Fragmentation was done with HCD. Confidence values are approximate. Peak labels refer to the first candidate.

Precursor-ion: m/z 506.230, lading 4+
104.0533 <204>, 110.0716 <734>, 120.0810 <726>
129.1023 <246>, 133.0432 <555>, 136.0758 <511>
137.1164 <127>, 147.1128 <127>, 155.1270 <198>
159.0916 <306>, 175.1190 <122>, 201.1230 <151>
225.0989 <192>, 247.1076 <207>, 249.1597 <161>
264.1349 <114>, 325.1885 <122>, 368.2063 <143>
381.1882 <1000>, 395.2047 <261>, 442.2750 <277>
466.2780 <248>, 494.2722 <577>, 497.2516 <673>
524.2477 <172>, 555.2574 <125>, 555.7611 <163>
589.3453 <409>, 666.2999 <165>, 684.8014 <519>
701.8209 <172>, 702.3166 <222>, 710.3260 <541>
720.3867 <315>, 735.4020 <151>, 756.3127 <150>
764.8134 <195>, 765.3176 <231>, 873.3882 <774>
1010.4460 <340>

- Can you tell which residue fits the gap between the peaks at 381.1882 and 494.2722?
  The peaks are 113.0840 apart, matching leucine or isoleucine (L/I) with residue mass 113.0841.

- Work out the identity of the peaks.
  175.1190,y1 +R
395.2047,y3 +YG
524.2477,y4 +E
710.3260,y5 +W
873.3882,y6 +Y
1010.4460,y7 +H
555.2574,y8++ +V
684.8014,y11++ +GSD
764.8134,y12++ +C[Carbamidomethyl]
225.0989,b2 +HS
381.1882,b4 +VG
494.2722,b5 +I
466.2780,a5
110.0716,immonium H
133.0432,immonium C(cam)
136.0758,immonium Y
159.0916,immonium W
555.7611,y8++ iso1
765.3176,y12++ iso1

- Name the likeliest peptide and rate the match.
  HSVGIC[Carbamidomethyl]GSDVHYWEYGR
Match confidence: 99%
Alternatives: -